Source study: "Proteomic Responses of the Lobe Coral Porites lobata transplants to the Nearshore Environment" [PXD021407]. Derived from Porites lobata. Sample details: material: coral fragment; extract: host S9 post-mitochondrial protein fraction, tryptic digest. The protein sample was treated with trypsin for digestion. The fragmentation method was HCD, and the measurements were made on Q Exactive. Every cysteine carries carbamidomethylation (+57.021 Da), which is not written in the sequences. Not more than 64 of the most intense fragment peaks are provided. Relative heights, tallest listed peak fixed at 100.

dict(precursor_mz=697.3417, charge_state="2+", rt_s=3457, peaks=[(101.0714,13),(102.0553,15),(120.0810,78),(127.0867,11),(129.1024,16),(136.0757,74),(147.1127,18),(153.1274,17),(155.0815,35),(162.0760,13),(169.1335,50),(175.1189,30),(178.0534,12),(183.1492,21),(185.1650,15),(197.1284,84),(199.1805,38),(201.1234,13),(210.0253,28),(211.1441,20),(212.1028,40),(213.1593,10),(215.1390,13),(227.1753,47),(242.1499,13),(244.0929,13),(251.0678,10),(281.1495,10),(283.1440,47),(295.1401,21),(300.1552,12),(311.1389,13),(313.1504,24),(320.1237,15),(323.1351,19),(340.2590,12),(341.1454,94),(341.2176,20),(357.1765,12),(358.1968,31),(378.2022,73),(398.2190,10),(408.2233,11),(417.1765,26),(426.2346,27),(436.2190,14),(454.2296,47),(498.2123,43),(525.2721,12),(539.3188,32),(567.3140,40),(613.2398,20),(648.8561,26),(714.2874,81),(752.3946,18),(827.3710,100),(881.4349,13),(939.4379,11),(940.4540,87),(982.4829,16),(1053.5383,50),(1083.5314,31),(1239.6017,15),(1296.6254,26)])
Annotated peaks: 175.1189 y1 +R | 498.2123 y3 +YC | 613.2398 y4 +D | 714.2874 y5 +T | 827.3710 y6 +I | 940.4540 y7 +L | 1053.5383 y8 +L | 1239.6017 y10 +GE | 1296.6254 y11 +G | 155.0815 b2 +PG | 212.1028 b3 +G | 341.1454 b4 +E | 454.2296 b5 +L | 567.3140 b6 +L | 323.1351 b4-H2O | 436.2190 b5-H2O | 127.0867 a2 | 313.1504 a4 | 426.2346 a5 | 539.3188 a6 | 197.1284 int. IT-H2O | 199.1805 int. LL-CO | 215.1390 int. IT | 227.1753 int. LL | 244.0929 int. GGE | 300.1552 int. GEL | 340.2590 int. LLI | 357.1765 int. GGEL | 102.0553 imm E | 136.0757 imm Y
Call: PGGELLITDYCR
Confidence in the match: 99%
Theoretical neutral mass: 1392.6708 Da
Precursor error: -1.4 ppm
Intensity explained: 61%
Cleavages seen: 10 of 11
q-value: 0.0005
From protein: phosphoethanolamine N-methyltransferase (PLOB_00025566, A0ABN8NQJ0)
Protein positions: 149-160
Order not fixed by the main ion series: Y10-C11